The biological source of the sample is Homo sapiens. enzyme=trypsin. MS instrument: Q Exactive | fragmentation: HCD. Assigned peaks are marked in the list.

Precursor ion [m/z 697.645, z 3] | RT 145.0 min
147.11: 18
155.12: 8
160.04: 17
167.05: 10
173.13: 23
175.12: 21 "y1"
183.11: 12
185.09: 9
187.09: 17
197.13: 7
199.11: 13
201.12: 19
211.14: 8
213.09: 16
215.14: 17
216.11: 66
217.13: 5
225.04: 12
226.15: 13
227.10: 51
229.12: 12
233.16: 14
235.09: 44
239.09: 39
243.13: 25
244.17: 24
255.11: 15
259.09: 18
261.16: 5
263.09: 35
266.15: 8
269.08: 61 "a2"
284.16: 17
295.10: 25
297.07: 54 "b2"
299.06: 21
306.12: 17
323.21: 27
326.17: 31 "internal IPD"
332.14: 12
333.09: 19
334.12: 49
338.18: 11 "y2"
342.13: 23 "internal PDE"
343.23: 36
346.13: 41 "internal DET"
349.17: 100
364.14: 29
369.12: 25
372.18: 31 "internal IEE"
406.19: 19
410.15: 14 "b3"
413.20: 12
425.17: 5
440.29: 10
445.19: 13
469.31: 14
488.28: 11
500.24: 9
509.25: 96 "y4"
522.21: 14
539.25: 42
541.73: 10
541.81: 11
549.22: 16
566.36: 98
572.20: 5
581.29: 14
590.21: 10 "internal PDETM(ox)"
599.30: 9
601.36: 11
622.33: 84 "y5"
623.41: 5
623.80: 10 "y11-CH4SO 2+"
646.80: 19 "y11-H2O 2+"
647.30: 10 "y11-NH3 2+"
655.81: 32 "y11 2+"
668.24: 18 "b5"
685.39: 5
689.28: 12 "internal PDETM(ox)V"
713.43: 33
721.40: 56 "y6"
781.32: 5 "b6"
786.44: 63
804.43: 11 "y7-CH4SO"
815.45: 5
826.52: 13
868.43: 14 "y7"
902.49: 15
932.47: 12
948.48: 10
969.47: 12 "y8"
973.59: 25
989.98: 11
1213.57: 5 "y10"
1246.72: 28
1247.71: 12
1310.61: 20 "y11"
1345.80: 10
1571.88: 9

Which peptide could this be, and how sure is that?
1. C(mmts)FIEEIPDETM(ox)VIGNYR | 99%